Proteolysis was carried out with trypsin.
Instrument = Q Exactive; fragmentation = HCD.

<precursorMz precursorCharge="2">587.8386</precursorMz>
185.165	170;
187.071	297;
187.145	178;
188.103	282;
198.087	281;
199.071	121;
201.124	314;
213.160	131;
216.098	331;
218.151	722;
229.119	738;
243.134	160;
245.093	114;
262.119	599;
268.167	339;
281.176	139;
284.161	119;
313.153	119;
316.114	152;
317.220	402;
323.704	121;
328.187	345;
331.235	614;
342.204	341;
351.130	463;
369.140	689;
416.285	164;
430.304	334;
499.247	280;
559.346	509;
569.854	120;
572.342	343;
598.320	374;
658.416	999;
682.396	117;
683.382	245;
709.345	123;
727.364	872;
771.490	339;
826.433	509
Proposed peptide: QSSTLVEVLAK
Assignment confidence: 99%
PTMs: none | Molecular formula: C51H91N13O18 | Calculated monoisotopic mass: 1173.6605 Da | Precursor error: +1.8 ppm | Precursor neutral mass: 1173.663 Da | Cleavage: one end was not made by the enzyme | Order not fixed by the main ion series: Q1-S2, S3-L5, A10-K11
Peaks accounted for:
- y6, 658.42
- b7-18, 727.36
- internal-VE, 229.12
- y2, 218.15
- y3, 331.24
- y5, 559.35
- b8-18, 826.43
- b6-18, 598.32
- internal-VEV, 328.19
- internal-LVE, 342.20
- y4, 430.30
- b2, 216.10
- y2-17, 201.12
- a2, 188.10
- b2-18, 198.09
- internal-LV-28, 185.17
- internal-LV, 213.16
- b2-17, 199.07